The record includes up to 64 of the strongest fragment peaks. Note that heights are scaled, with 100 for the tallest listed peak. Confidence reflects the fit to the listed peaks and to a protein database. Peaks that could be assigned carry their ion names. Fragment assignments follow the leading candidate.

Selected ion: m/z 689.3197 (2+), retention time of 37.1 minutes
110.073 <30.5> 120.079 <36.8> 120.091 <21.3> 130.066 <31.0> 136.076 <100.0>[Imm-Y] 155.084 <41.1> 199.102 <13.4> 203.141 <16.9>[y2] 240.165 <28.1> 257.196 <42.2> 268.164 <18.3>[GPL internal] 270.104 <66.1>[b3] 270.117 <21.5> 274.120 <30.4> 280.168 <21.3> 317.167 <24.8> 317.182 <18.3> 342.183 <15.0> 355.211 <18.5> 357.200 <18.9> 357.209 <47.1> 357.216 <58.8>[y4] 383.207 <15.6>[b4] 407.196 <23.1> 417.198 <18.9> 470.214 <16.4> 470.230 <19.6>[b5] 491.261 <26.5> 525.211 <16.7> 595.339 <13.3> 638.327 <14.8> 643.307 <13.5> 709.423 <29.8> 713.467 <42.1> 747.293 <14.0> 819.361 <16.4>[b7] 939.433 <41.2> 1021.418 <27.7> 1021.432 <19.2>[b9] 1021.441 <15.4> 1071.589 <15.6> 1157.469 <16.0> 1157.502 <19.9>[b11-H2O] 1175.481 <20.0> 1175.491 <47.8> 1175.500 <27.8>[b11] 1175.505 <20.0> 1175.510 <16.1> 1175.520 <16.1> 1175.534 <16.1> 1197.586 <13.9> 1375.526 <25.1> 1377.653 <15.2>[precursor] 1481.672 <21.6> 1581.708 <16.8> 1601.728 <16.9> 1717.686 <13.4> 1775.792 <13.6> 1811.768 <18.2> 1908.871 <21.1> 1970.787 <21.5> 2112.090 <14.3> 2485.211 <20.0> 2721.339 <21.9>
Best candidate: DGPLSWYSDPGLA - 99%
Molecular formula: C63H88N14O21
Precursor error: +0.0 ppm
Backbone bonds with an ion: 6 of 12
Taxon: Homo sapiens
Neutral mass: 1376.625 Da

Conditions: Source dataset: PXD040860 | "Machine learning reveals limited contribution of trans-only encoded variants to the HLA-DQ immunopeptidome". Derived from Homo sapiens. Conditions of this sample: run type: fraction series; strain: IHW09004; material: HLA-homozygous B lymphoblastoid cells; medium: RPMI with 15% fetal bovine serum and sodium pyruvate; extract: HLA-DQ-bound peptides (SPVL3 antibody affinity eluate); fraction: RP-HPLC fraction 25. A protease was not used on the sample before the peptides were measured. Instrument used: TripleTOF 5600.